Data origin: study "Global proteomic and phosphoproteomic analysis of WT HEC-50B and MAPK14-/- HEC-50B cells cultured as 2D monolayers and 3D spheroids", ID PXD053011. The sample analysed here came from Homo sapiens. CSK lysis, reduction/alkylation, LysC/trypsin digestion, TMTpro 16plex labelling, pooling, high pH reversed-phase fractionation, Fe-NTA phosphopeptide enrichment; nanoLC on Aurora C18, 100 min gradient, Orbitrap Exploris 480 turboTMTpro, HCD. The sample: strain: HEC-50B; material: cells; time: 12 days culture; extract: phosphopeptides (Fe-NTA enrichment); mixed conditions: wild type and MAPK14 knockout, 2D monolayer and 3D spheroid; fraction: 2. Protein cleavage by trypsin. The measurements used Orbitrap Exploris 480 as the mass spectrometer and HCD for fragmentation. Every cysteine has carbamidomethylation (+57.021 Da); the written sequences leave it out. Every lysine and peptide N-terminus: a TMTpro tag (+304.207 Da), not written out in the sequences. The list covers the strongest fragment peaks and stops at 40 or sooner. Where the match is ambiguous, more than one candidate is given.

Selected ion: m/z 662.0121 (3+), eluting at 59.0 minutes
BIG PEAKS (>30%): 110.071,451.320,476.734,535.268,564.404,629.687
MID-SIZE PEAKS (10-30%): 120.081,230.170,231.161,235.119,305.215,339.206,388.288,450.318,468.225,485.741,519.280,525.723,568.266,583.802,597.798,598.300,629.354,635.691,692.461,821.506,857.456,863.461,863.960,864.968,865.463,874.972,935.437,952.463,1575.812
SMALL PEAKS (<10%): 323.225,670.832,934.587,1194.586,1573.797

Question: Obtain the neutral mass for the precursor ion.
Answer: Neutral mass: 1983.014 Da; formula: (m/z − 1.00728) × 3.

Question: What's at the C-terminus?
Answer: Lysine [K].

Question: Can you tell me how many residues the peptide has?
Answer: Residue count: 10.

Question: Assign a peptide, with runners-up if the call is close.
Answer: RFS[Phospho]CDIEQLK (confident, 99%)

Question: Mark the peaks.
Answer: y1 = 451.320 | y2 = 564.404 | y3 = 692.461 | y4 = 821.506 | y5 = 934.587 | b1 2+ = 231.161 | b5 2+ = 525.723 | b3-H3PO4 2+ = 339.206 | b5-H3PO4 = 952.463 | b5-H3PO4 2+ = 476.734 | b7-H3PO4 = 1194.586 | b7-H3PO4 2+ = 597.798 | parent-H3PO4 3+ = 629.354 | Imm-F = 120.081 | intact tag = 305.215 | b7-H3PO4 2+ M+1 = 598.300 | parent-H3PO4 3+ M+1 = 629.687